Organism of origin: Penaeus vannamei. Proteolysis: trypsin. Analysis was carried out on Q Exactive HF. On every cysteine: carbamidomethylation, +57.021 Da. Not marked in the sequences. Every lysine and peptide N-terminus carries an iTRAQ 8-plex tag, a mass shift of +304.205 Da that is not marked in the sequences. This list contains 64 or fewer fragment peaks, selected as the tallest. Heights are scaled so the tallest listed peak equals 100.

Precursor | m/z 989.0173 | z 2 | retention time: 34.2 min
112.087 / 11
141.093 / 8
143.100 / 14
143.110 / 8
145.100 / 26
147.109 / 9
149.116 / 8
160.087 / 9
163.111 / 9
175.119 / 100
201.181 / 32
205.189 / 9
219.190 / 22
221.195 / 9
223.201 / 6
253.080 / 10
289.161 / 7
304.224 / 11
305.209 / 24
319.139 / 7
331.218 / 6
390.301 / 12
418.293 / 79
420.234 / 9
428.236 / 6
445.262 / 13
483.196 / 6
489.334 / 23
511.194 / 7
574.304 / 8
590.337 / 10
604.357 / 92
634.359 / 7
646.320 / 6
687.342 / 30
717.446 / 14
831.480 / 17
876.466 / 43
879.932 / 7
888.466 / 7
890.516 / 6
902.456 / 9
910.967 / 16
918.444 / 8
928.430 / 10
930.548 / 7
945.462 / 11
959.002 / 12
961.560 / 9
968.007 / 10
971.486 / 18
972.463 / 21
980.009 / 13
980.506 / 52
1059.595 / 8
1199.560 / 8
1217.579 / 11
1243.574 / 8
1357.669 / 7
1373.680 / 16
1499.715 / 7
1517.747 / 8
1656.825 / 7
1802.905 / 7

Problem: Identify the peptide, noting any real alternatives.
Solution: LADINVENTEENRR
Confidence: confident, 99%

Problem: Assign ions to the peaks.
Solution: 175.119 = y(1)+, 331.218 = y(2)+, 445.262 = y(3)+, 574.304 = y(4)+, 918.444 = y(7)+, 1373.680 = y(11)+, 687.342 = y(11)++, 418.293 = b(1)+, 489.334 = b(2)+, 604.357 = b(3)+, 717.446 = b(4)+, 831.480 = b(5)+, 930.548 = b(6)+, 1059.595 = b(7)+, 1802.905 = b(13)+, 428.236 = y(3)-NH3+, 1243.574 = y(10)-NH3+, 390.301 = a(1)+, 980.009 = prec-H2O++, 980.506 = prec-NH3++, 112.087 = imm. R-NH3, 305.209 = intact tag

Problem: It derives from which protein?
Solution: Fructose-bisphosphate aldolase (C7M84_007123, A0A3R7PR20), residues 163 to 176; number of other genes with the same peptide: 1.

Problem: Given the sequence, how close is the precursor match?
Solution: The expected m/z is 989.0188, making the error -1.5 ppm.

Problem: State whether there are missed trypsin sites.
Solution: Yes, 1; the enzyme did not cut after R13.

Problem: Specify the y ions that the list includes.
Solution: y1, y2, y3, y4, y7 and y11.